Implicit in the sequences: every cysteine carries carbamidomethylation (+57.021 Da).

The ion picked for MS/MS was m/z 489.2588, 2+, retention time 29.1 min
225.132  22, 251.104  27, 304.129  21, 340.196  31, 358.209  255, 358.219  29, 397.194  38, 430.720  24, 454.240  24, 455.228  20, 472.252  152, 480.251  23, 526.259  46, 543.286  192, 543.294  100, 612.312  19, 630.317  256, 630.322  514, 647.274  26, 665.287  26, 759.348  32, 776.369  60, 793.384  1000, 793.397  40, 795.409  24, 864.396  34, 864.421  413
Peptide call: LAYSANPNK, probability 99%
Modifications: none
Chemical formula: C43H68N12O14
Calculated monoisotopic mass: 976.4978 Da
Share of listed intensity explained: 80%
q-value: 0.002
Neutral mass: 976.503 Da
Marked peaks:
225.132  22 "unknown", 251.104  27 "int YS", 304.129  21 "unknown", 340.196  31 "y3-H2O", 358.209  255 "y3", 358.219  29 "unknown", 397.194  38 "y7^2+", 430.720  24 "unknown", 454.240  24 "y4-H2O", 455.228  20 "y4-NH3", 472.252  152 "y4", 480.251  23 "precursor-H2O^2+", 526.259  46 "y5-NH3", 543.286  192 "y5", 543.294  100 "unknown", 612.312  19 "y6-H2O", 630.317  256 "unknown", 630.322  514 "y6", 647.274  26 "unknown", 665.287  26 "unknown", 759.348  32 "unknown", 776.369  60 "unknown", 793.384  1000 "y7", 793.397  40 "unknown", 795.409  24 "unknown", 864.396  34 "unknown", 864.421  413 "y8"

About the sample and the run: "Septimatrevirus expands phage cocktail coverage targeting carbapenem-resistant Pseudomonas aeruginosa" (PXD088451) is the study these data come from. Proteins were digested with trypsin. Which instrument? timsTOF HT.